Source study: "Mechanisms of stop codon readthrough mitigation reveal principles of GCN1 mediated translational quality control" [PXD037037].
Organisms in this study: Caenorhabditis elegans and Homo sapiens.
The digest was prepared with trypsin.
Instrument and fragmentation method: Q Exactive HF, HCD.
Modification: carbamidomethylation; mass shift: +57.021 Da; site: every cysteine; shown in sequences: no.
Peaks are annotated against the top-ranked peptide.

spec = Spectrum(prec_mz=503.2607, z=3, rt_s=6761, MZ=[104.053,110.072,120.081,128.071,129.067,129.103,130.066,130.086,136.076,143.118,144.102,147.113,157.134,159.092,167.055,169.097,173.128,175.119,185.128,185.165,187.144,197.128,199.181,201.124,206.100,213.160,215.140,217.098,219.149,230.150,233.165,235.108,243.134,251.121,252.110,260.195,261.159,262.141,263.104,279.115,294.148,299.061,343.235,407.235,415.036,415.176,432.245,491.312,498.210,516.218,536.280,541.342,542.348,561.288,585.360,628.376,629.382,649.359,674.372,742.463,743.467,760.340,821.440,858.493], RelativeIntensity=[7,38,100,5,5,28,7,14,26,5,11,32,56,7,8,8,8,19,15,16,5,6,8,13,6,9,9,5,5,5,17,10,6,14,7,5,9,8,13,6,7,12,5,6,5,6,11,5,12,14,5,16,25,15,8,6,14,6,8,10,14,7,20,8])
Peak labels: [(147.113, "y(1) +K"), (294.148, "y(2) +M[Oxidation]"), (407.235, "y(3) +L"), (536.280, "y(4) +E"), (649.359, "y(5) +I"), (252.110, "b(2) +HN"), (415.176, "b(3) +Y"), (516.218, "b(4) +T"), (760.340, "b(6) +PF"), (129.103, "y(1)-H2O"), (130.086, "y(1)-NH3"), (230.150, "y(2)-CH4SO"), (343.235, "y(3)-CH4SO"), (585.360, "y(5)-CH4SO"), (498.210, "b(4)-H2O"), (104.053, "Imm-M"), (110.072, "Imm-H"), (120.081, "Imm-F"), (136.076, "Imm-Y")]
Candidate: HNYTPFVIELM[Oxidation]K
Confidence in the match: almost certain, 99%
Mods: oxidation on M11 | Formula: C70H106N16O19S | Explained intensity: 40% | Backbone bonds with an ion: 9 of 11 | Protein match: Ubiquitin carboxyl-terminal hydrolase ubh-4 (ubh-4, Q09444) | Position in protein: 272-283 | Protein's organism: Caenorhabditis elegans